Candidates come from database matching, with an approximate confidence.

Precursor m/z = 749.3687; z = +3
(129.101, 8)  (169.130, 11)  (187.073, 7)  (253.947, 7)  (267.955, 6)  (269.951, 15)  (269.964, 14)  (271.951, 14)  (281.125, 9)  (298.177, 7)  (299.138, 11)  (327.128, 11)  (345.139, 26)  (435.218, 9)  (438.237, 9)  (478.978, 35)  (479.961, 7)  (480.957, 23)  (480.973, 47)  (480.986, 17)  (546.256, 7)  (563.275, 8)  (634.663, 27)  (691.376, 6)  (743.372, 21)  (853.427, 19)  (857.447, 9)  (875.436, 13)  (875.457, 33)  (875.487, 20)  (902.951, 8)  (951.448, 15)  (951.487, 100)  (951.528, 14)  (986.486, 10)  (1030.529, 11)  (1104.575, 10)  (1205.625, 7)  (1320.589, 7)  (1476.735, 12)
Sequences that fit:
1. ADGTPVTQGVDTTQPSKQSNSK (99%)
PTMs: none | Formula: C91H152N28O38 | Calculated monoisotopic mass: 2245.0822 Da | Precursor error: +0.9 ppm | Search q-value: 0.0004 | Neutral mass: 2245.084 Da | Order taken from the database: A1-D2, G3-T4, T7-Q8, G9-D11, T13-Q14, P15-S16, S19-K22
Marked peaks:
129.101  y1-H2O
187.073  b2
298.177  int TPV
327.128  b4-H2O
345.139  b4
435.218  y4
438.237  y8 2+
546.256  y5-NH3
563.275  y5
691.376  y6
743.372  prec-H2O 3+
853.427  y16 2+
857.447  y8-H2O
875.457  y8
902.951  y17 2+
951.487  y18 2+
986.486  y9-NH3
1030.529  y20 2+
1104.575  y10
1205.625  y11
1476.735  y14

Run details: Proteins were cut into peptides with trypsin.